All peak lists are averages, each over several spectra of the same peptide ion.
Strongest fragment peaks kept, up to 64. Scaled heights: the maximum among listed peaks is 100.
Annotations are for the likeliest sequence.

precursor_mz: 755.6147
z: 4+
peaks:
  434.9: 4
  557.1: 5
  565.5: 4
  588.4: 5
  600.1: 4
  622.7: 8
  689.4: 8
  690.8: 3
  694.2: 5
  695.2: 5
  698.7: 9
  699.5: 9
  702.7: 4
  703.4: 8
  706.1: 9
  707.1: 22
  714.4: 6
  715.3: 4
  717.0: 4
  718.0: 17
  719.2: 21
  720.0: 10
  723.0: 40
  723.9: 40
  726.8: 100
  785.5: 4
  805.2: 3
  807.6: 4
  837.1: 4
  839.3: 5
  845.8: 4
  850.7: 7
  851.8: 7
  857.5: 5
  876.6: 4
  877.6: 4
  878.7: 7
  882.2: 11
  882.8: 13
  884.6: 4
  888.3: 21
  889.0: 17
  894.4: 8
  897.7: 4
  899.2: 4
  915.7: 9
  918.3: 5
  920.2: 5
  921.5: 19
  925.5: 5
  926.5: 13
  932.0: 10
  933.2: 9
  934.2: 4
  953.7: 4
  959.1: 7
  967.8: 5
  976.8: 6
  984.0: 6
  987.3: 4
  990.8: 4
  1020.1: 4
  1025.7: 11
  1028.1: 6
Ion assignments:
703.4: y6
706.1: y12²⁺
857.5: b7
1025.7: y18²⁺
Candidate: IKQNEEDISGNDEHLLNSS[Phospho]IKGKENK - tentative, 50%; alternatively IKQNEEDISGNDEHLLNS[Phospho]SIKGKENK - tentative, 40%
Too few site-determining ions to place the modification firmly.

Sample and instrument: organism=Plasmodium falciparum. Fragmentation was carried out by CID. Fragment m/z values are accurate only to about 0.5.